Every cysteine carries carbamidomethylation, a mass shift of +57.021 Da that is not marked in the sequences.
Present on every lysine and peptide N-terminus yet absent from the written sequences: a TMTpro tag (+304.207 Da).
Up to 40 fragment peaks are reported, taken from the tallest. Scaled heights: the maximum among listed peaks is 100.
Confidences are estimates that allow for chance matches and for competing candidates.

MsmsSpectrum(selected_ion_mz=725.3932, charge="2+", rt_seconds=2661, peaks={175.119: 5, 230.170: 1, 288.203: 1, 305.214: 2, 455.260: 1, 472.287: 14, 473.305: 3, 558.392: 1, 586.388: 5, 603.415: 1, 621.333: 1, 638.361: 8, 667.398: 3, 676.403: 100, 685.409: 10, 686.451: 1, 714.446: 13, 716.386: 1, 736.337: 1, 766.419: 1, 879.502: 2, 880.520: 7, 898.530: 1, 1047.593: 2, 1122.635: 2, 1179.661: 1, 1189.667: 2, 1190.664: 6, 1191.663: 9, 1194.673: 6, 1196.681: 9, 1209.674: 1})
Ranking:
#1 PALQPS[Phospho]PSIR (confidence 98%)
Precursor error: +0.4 ppm; Matched intensity: 74%; Backbone bonds with an ion: 6 of 9; Source protein: TBC1 domain family member 10A (TBC1D10A, Q9BXI6); Location: 402-411; Species: Homo sapiens
Peak identities: precursor-H3PO4^2 = 676.403 | y4 = 472.287 | b4 = 714.446 | y6-H3PO4 = 638.361 | b6-H3PO4 = 880.520 | b3 = 586.388 | y1 = 175.119 | b2 = 473.305 | whole tag = 305.214 | y8-H3PO4 = 879.502 | y6 = 736.337 | a4 = 686.451 | y7-H3PO4 = 766.419 | y2 = 288.203 | precursor-H2O^2 = 716.386 | y4-NH3 = 455.260 | a3 = 558.392

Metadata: Species sampled: Homo sapiens. Sample conditions: run type: fraction series; extract: Fe-NTA phosphopeptide enrichment; fraction: 18. Peptides were generated by digestion with trypsin. MS/MS on Orbitrap Ascend, fragmentation by HCD.